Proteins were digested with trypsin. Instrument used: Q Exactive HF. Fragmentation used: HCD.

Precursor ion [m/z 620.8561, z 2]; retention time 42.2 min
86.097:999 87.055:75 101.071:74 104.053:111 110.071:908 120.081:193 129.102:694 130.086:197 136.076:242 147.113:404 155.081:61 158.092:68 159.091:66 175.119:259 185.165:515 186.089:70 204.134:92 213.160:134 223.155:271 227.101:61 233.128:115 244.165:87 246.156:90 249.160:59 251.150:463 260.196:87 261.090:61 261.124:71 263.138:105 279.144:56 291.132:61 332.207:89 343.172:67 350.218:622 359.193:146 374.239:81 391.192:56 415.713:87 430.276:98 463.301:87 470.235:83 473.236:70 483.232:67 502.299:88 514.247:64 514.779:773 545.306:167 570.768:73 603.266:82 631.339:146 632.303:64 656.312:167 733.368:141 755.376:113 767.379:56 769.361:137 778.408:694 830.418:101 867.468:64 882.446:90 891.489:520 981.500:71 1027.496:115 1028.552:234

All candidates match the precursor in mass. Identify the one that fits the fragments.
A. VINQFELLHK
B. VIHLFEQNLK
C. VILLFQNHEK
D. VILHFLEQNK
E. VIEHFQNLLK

B

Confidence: fairly confident
Could also be: VIHIFEQNLK, doubtful
Marked peaks, assuming the first: 86.097 (imm(L/I)) | 87.055 (imm(N)) | 101.071 (imm(Q)) | 110.071 (imm(H)) | 120.081 (imm(F)) | 129.102 (y1-H2O) | 130.086 (y1-NH3) | 147.113 (y1) | 185.165 (a2) | 213.160 (b2) | 223.155 (IH-CO internal) | 251.150 (IH internal) | 260.196 (y2) | 332.207 (b3-H2O) | 350.218 (b3) | 374.239 (y3) | 463.301 (b4) | 502.299 (y4) | 514.779 (y8^2) | 631.339 (y5) | 778.408 (y6) | 867.468 (b7) | 891.489 (y7) | 1028.552 (y8)